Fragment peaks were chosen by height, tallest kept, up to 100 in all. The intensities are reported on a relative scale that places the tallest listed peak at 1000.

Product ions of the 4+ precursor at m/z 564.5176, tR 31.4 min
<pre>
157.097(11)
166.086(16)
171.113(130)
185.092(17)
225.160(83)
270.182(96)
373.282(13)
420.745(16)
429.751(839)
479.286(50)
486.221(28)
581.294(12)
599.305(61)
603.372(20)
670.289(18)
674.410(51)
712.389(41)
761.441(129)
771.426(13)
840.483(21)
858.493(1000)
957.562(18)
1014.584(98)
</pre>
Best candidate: unassigned

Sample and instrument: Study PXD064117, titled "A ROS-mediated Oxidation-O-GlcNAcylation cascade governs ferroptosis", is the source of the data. The analysed material came from Homo sapiens. Experimental condition: material: gel band of OGT protein; extract: SDS-PAGE in-gel trypsin digest. The peptides come from proteins digested with trypsin. Recorded with HCD fragmentation (instrument: Orbitrap Fusion Lumos).